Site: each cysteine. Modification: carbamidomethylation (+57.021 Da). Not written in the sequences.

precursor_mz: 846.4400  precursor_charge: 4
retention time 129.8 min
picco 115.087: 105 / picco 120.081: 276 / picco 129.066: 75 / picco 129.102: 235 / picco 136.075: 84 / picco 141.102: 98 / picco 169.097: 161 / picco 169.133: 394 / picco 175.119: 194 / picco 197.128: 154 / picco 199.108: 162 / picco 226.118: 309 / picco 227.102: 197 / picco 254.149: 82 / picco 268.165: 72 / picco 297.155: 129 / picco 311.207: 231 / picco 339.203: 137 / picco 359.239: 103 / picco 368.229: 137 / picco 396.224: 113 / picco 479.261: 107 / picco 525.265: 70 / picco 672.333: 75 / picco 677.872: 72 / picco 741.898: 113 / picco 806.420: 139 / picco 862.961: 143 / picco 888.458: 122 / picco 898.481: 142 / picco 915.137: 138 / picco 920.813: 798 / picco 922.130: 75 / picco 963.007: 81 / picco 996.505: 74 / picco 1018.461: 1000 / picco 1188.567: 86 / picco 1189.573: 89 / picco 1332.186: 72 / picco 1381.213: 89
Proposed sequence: AGAPVPEPPKEEQQQALEQFAAAAAHSTPVRR selected as M+1 [highly likely, 90%]
Elemental formula: C147H233N45O47; Calculated mass: 3380.7225 Da; Intensity explained: 42%; Cleavages seen: 11 of 31; From protein: Band 4.1-like protein 3 (EPB41L3, Q9Y2J2); Location: 29-60; Organism: Homo sapiens
Interpreted peaks:
120.081 Imm-F
129.066 b2
175.119 y1
226.118 int(GAP)
268.165 int(APV)
297.155 b4
368.229 a5
396.224 b5
677.872 y13^2+
741.898 y14^2+
806.420 y15^2+
862.961 y16^2+
888.458 y24^3+
898.481 y17^2+
920.813 y25^3+
1332.186 y24^2+

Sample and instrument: Taxon: Homo sapiens. Recorded for this sample: material: primary fibroblasts; treatment: interleukin 1-beta; extract: cytoplasmic fraction; method: Q Exactive, data-dependent, label-free. Peptides were generated by digestion with trypsin. Frag. method: HCD.